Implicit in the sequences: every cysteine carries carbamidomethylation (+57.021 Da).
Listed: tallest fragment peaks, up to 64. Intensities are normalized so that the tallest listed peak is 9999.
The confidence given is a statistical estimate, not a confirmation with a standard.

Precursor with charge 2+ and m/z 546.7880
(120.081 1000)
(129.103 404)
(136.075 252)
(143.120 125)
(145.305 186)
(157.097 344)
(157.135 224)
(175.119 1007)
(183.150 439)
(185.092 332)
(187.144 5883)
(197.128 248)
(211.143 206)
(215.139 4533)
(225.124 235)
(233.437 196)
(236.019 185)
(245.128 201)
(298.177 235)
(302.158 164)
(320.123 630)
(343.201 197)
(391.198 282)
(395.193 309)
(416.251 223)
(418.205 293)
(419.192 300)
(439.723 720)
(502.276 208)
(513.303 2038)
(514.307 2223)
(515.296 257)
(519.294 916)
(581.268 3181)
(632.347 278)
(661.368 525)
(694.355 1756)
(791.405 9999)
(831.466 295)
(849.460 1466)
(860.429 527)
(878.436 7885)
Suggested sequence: TLSPLYQDR (high, 99%)
Modifications: none
Molecular formula: C48H77N13O16
Calculated monoisotopic mass: 1091.5611 Da
Precursor mass error: +0.3 ppm
Share of listed intensity explained: 74%
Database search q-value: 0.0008
Protein: Uncharacterized protein LOC113496237 (LOC113496237, A0A7E5VS76)
Location: 86-94
Taxon: Trichoplusia ni
Neutral mass: 1091.561 Da
Assignments: y1 (175.119) | y3 (418.205) | y4 (581.268) | y5 (694.355) | y6 (791.405) | y7 (878.436) | y7++ (439.723) | b2 (215.139) | y7-H2O (860.429) | b2-H2O (197.128) | a2 (187.144) | internal SP-CO (157.097) | internal PL-CO (183.150) | internal SP (185.092) | internal PL (211.143) | internal LSP (298.177) | imm. Y (136.075)

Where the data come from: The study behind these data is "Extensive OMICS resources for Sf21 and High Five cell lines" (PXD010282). Species listed for the study: Spodoptera frugiperda and Trichoplusia ni. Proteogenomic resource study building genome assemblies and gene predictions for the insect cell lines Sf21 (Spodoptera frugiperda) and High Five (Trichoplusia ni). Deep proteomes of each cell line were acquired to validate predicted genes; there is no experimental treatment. Recorded for this sample: strain: High Five; material: cells; extract: tryptic peptides, high pH reversed-phase prefractionated; method: MaxQuant Andromeda peak list, HCD FTMS. Proteolysis: trypsin. Peaks come from MaxQuant's processed lists, in which most multiply charged fragments are given as 1+.